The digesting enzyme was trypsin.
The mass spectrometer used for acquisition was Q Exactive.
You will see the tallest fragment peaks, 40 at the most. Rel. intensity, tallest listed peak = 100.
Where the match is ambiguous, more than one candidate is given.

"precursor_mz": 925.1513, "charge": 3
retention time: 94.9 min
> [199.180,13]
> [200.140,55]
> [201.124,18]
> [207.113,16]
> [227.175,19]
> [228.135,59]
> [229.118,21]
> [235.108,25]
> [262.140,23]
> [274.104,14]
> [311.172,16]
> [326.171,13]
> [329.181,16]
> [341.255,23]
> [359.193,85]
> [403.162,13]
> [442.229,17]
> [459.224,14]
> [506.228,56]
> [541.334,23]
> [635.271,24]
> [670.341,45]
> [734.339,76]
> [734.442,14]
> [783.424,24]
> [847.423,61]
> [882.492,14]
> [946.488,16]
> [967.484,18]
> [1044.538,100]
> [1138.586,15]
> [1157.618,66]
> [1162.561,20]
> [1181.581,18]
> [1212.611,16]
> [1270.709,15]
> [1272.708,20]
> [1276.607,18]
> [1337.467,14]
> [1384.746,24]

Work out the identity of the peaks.
262.140,y2 +DK
359.193,y3 +P
506.228,y4 +M(ox)
635.271,y5 +E
734.339,y6 +V
847.423,y7 +I
946.488,y8 +V
1162.561,y10 +TD
1276.607,y11 +N
341.255,b3 +KLV
541.334,b5 +EA
1044.538,b9
1157.618,b10 +L
1270.709,b11 +L
1384.746,b12 +N
442.229,y4-64
670.341,y6-64
783.424,y7-64
882.492,y8-64
1212.611,y11-64
199.180,internal-LL-28
200.140,internal-LN-28
201.124,internal-VE-28
227.175,internal-LL
228.135,internal-LN
229.118,internal-VE
311.172,internal-LNT-18
329.181,internal-LNT
403.162,internal-TWD

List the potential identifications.
KLVEATTWDLLNLNTDVIVEM(ox)PDK (prob. 99%)

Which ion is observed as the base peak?
m/z 1044.538 is identified as b9, representing the first 9 residues (KLVEATTWD), charge 1+.

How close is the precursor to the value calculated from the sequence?
The m/z calculates to 925.1491, so the error is +2.3 ppm.